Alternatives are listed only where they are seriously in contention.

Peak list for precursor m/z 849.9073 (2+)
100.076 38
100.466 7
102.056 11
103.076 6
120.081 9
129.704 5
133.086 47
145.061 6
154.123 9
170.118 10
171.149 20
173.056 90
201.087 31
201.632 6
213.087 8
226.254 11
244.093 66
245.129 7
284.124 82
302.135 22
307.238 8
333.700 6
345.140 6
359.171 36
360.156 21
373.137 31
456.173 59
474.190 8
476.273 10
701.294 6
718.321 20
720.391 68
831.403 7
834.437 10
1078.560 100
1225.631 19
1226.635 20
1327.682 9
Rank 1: [Carbamyl]-EAETFPFNPFDLTK
P(correct): 90%
Competing matches: nothing close
Elemental formula: C79H111N17O25
Calculated monoisotopic mass: 1697.7937 Da
Precursor mass error: +3.7 ppm
Matched intensity: 78%
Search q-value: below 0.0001
Protein match: Catalase (Cat, P24270)
Location: 288-301
Neutral mass: 1697.800 Da
Order taken from the database: P6-F7, P9-F10, D11-K14
Fragment ions:
100.076 38 ?
100.466 7 ?
102.056 11 immonium E
103.076 6 ?
120.081 9 immonium F
129.704 5 ?
133.086 47 ?
145.061 6 a1
154.123 9 ?
170.118 10 ?
171.149 20 ?
173.056 90 b1
201.087 31 AE internal
201.632 6 ?
213.087 8 ?
226.254 11 ?
244.093 66 b2
245.129 7 FP internal
284.124 82 AET-H2O internal
302.135 22 AET internal
307.238 8 ?
333.700 6 ?
345.140 6 a3
359.171 36 PFN internal
360.156 21 PFD internal
373.137 31 b3
456.173 59 b4-H2O
474.190 8 b4
476.273 10 y4
701.294 6 ?
718.321 20 PFNPFD internal
720.391 68 y6
831.403 7 ?
834.437 10 y7
1078.560 100 y9
1225.631 19 y10
1226.635 20 y10+i
1327.682 9 ?

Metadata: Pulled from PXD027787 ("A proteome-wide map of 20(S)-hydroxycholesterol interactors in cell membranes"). The sample originates from Mus musculus. A biotinylated, photoreactive chemoproteomics probe mimicking the osteogenic oxysterol 20(S)-hydroxycholesterol was used to map its protein interactors in membranes of living mouse fibroblasts. Probe pulldowns with competition by 20(S)-hydroxycholesterol and related sterols were quantified by TMT multiplexing or label-free analysis. Recorded for this sample: strain: NIH3T3; material: cell lysate; extract: biotinylated 20(S)-hydroxycholesterol probe pulldown. Enzyme used for proteolysis: trypsin. Acquired with HCD fragmentation.